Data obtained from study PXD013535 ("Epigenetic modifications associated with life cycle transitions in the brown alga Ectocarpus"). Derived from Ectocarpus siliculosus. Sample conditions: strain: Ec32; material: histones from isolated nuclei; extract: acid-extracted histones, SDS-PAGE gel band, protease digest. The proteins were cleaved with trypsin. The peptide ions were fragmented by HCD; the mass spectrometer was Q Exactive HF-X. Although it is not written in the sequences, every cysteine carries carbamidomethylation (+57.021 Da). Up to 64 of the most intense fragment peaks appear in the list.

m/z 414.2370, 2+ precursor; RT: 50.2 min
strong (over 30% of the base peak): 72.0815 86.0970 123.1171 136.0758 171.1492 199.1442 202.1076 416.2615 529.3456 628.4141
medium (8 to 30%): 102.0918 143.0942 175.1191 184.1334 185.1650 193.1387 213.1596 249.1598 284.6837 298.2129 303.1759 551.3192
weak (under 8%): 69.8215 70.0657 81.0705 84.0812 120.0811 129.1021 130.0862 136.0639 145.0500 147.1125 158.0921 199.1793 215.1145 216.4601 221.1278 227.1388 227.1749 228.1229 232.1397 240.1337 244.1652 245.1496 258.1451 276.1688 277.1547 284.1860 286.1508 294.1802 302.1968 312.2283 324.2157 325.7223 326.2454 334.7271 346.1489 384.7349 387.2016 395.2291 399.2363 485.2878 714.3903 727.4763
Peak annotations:
147.1125	y1+ +K
294.1802	y2+ +F
395.2291	y3+ +T
551.3192	y5+ +GV
277.1547	b2+ +LY
129.1021	y1-H2O+
130.0862	y1-NH3+
276.1688	y2-H2O+
249.1598	a2+
240.1337	int(GVT-H2O)
258.1451	int(GVT)
72.0815	imm(V)
84.0812	imm(K-NH3)
86.0970	imm(L/I)
120.0811	imm(F)
136.0758	imm(Y)
Candidate peptides:
  LYGVTFK, good
Modifications: none
Calculated mass: 826.4589 Da
Error: +0.7 ppm
Matched intensity: 28%
Bond coverage: 4 of 6
Measured neutral mass: 826.459 Da
Order not shown by the fragments: L1-Y2, G3-V4
Probably co-isolated: VVVLLAGR (2+, m/z 413.78): y1+ 175.1191, b2+ 199.1442, y2+ 232.1397, b3+ 298.2129, y3+ 303.1759, y4+ 416.2615, y5+ 529.3456, y6+ 628.4141